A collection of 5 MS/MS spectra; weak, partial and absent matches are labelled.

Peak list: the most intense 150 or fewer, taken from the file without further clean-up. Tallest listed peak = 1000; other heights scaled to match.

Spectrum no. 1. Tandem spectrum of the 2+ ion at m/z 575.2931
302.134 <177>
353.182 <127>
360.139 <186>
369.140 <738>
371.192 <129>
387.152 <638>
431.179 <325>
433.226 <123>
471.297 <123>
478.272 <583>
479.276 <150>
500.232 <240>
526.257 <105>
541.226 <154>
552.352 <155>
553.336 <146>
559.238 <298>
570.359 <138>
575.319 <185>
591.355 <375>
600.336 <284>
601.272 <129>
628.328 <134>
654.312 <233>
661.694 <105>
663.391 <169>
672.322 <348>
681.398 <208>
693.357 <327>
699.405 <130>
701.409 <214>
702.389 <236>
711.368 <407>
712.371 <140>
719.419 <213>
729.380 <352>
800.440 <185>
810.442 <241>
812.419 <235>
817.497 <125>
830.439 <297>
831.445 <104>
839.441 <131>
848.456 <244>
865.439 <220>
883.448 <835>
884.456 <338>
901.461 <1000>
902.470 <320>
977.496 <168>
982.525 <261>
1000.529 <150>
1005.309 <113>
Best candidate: ATEEQLKTVM, 99%
Backbone bonds with an ion: 7 of 9 | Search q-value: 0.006 | Protein: Albumin (ALB, P02769) | Observed mass: 1148.572 Da | Specificity: one end was not made by the enzyme
Peak annotations: [(302.13, "b3"), (353.18, "internal EQL-H2O"), (360.14, "internal TEE"), (369.14, "internal EEQ-H2O"), (371.19, "internal EQL"), (387.15, "internal EEQ"), (431.18, "b4"), (471.30, "internal QLKT"), (478.27, "y4"), (479.28, "y4 isotope"), (500.23, "internal EEQL"), (541.23, "b5-H2O"), (559.24, "b5"), (591.36, "y5"), (654.31, "b6-H2O"), (672.32, "b6"), (701.41, "y6-H2O"), (702.39, "y6-NH3"), (719.42, "y6"), (830.44, "y7-H2O"), (831.45, "y7-H2O isotope"), (848.46, "y7"), (883.45, "b8-H2O"), (884.46, "b8-H2O isotope"), (901.46, "b8"), (902.47, "b8 isotope"), (977.50, "y8"), (982.53, "b9-H2O"), (1000.53, "b9")]

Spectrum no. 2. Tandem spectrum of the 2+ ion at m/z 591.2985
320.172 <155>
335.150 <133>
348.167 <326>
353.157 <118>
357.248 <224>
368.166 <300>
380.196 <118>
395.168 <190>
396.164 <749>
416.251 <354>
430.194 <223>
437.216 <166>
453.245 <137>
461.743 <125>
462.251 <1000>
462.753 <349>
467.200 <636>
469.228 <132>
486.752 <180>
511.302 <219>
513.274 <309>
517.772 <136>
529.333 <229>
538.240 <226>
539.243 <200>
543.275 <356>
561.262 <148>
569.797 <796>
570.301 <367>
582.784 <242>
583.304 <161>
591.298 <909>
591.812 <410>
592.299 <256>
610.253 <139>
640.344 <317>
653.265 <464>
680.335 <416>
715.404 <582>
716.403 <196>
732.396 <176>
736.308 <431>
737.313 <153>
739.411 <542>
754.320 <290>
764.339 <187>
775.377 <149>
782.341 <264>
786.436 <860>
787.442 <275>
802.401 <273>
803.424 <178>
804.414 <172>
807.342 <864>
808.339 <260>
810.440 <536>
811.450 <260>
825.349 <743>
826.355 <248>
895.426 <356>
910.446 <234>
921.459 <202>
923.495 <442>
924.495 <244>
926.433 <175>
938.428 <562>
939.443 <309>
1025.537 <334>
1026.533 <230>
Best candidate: [+43.0058]-SQHAADTALPK, 65%
Observed mass: 1180.582 Da
Peak annotations: [(357.25, "y3"), (368.17, "a3"), (395.17, "internal HAAD"), (396.16, "b3"), (453.25, "y9-H2O(2+)"), (462.25, "y9(2+)"), (462.75, "y9(2+) isotope"), (467.20, "b4"), (517.77, "y10-NH3(2+)"), (529.33, "y5"), (538.24, "b5"), (582.78, "precursor-NH3(2+)"), (591.30, "precursor(2+)"), (653.27, "b6"), (715.40, "y7"), (716.40, "y7 isotope"), (736.31, "b7-H2O"), (737.31, "b7-H2O isotope"), (754.32, "b7"), (786.44, "y8"), (787.44, "y8 isotope"), (807.34, "b8-H2O"), (808.34, "b8-H2O isotope"), (825.35, "b8"), (826.36, "b8 isotope"), (923.50, "y9"), (924.50, "y9 isotope"), (938.43, "b9")]

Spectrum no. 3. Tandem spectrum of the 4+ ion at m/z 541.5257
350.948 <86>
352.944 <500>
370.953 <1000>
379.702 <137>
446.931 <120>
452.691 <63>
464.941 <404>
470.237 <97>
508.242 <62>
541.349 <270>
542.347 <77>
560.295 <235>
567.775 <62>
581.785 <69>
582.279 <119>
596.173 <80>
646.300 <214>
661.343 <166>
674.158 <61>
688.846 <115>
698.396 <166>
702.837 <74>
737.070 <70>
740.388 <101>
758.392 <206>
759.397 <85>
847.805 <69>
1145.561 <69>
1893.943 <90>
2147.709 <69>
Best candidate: FAKEFMDRHEIPTAQWR with an M+1 precursor, 90%
Backbone bonds with an ion: 6 of 16 | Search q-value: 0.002 | Protein: Trifunctional purine biosynthetic protein adenosine-3 (Gart, Q64737) | Observed mass: 2162.074 Da (M+1 peak)
Peak annotations: [(379.70, "y6(2+)"), (470.24, "y11(3+)"), (560.30, "y4"), (581.79, "b9(2+)"), (646.30, "b10(2+)"), (661.34, "y5"), (702.84, "b11(2+)"), (740.39, "y6-H2O"), (758.39, "y6"), (759.40, "y6 isotope")]

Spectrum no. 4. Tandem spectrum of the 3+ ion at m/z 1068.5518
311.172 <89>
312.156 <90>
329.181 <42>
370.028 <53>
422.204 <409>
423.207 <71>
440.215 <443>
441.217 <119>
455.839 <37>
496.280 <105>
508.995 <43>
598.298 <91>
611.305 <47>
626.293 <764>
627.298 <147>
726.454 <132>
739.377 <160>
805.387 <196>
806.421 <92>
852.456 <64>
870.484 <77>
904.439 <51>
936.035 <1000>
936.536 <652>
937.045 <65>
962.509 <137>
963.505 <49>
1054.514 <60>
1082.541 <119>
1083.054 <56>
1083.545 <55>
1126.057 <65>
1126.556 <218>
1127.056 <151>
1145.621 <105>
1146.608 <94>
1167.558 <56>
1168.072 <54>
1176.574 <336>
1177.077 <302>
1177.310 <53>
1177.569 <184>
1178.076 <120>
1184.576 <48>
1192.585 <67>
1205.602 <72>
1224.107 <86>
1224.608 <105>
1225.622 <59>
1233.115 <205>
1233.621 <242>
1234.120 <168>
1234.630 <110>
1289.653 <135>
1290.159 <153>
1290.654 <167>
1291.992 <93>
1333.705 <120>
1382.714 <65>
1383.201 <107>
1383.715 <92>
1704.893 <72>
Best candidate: INTQ[-17.0265]WLLTSGTTEANAWKSTLVGHDTFTK, 30% or IN[-17.0265]TQWLLTSGTTEANAWKSTLVGHDTFTK, 10%
The peaks do not settle the modification site.
Observed mass: 3202.634 Da
Peak annotations (best match): [(311.17, "b3-H2O"), (312.16, "b3-NH3"), (329.18, "b3"), (422.20, "b4-H2O"), (423.21, "b4-H2O isotope"), (440.22, "b4"), (441.22, "b4 isotope"), (496.28, "y4"), (598.30, "a5"), (611.31, "y5"), (626.29, "b5"), (627.30, "b5 isotope"), (739.38, "b6"), (805.39, "y7"), (852.46, "b7"), (904.44, "y8"), (1082.54, "y20(2+)"), (1126.06, "y21(2+)"), (1167.56, "y22-H2O(2+)"), (1176.57, "y22(2+)"), (1177.08, "y22(2+) isotope"), (1177.57, "y22(2+) 2nd isotope"), (1178.08, "y22(2+) 3rd isotope"), (1205.60, "y11"), (1224.11, "y23-H2O(2+)"), (1224.61, "y23-H2O(2+) isotope"), (1233.12, "y23(2+)"), (1233.62, "y23(2+) isotope"), (1234.12, "y23(2+) 2nd isotope"), (1234.63, "y23(2+) 3rd isotope"), (1289.65, "y24(2+)"), (1290.16, "y24(2+) isotope"), (1290.65, "y24(2+) 2nd isotope"), (1333.71, "y12"), (1382.71, "y25(2+)"), (1704.89, "y15")]

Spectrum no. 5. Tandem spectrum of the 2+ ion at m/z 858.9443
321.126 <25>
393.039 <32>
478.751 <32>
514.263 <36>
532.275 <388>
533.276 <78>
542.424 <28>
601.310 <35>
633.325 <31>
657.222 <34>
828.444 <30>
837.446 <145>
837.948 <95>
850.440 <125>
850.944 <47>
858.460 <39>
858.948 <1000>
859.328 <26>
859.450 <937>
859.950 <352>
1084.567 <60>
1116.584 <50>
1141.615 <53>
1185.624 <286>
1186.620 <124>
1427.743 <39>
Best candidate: [+43.0058]-SSQVRPVSTVTPGSSGK, 35%
Observed mass: 1715.874 Da
Peak annotations: [(514.26, "y6-H2O"), (532.28, "y6"), (533.28, "y6 isotope"), (601.31, "b5"), (633.33, "y7"), (850.44, "precursor-NH3(2+)"), (850.94, "precursor-NH3(2+) isotope"), (858.95, "precursor(2+)"), (859.45, "precursor(2+) isotope"), (859.95, "precursor(2+) 2nd isotope"), (1084.57, "b10"), (1116.58, "y12"), (1185.62, "b11"), (1186.62, "b11 isotope")]

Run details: The sample analysed here came from Mus musculus. The study identifies proteins bound to the Nanog promoter in mouse embryonic stem cells using CAPTURE, a pull-down of biotinylated dCas9 on chromatin. Chromatin from EB5 cells expressing a Nanog promoter-targeting guide RNA (gRNA2) was compared with chromatin from cells expressing a control guide RNA targeting a Gal4 binding sequence (gRNA4). Proteins found only with gRNA2 were taken as Nanog promoter binders. Proteins were digested with trypsin. Peptides were fragmented with HCD and the spectra were recorded on Q Exactive.